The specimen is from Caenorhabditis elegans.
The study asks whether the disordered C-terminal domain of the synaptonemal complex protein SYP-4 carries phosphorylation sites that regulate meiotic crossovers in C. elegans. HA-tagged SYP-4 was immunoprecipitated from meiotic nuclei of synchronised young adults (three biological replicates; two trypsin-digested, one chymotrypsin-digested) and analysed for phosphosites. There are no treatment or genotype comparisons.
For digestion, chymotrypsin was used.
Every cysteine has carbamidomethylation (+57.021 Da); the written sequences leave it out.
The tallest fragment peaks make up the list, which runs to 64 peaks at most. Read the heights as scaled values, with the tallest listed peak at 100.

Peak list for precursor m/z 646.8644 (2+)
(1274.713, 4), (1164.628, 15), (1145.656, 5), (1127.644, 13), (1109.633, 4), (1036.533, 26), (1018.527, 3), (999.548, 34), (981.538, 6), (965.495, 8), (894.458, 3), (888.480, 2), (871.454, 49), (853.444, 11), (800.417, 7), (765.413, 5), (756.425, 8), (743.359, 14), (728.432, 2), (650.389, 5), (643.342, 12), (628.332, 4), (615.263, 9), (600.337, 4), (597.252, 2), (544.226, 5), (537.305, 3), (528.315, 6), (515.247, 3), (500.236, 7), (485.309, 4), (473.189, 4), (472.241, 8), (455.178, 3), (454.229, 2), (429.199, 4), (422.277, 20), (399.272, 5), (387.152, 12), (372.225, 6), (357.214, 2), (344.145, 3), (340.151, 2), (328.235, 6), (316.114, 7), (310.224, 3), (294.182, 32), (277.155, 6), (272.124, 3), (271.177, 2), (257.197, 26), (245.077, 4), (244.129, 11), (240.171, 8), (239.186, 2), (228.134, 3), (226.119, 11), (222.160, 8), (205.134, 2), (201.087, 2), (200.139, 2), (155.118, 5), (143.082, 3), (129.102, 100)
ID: KKAAEDLDKKF
Assignment confidence: near certain
Also possible: none found
Modified residues: none
Elemental formula: C58H97N15O18
Precursor error: +0.5 ppm
Explained intensity: 66%
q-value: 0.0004
Protein match: Large ribosomal subunit protein mL46 (mrpl-46, C0VXV6)
Residues: 104-114
Measured neutral mass: 1291.714 Da
Matched peaks:
y(2) 294.182
y(3) 422.277
y(4) 537.305
y(5) 650.389
y(6) 765.413
y(7) 894.458
y(8) 965.495
y(9) 1036.533
y(10) 1164.628
b(2) 257.197
b(3) 328.235
b(4) 399.272
b(5) 528.315
b(6) 643.342
b(7) 756.425
b(8) 871.454
b(9) 999.548
b(10) 1127.644
y(2)-NH3 277.155
y(9)-H2O 1018.527
b(2)-H2O 239.186
b(2)-NH3 240.171
b(3)-H2O 310.224
b(8)-H2O 853.444
b(9)-H2O 981.538
b(10)-H2O 1109.633
a(7) 728.432
AA internal 143.082
KA internal 200.139
AE internal 201.087
DK internal 244.129
ED internal 245.077
KAA internal 271.177
AAE internal 272.124
AED internal 316.114
DLD internal 344.145
LDK internal 357.214
DKK internal 372.225
AAED internal 387.152
AEDL internal 429.199
DLDK internal 472.241
EDLD internal 473.189
LDKK internal 485.309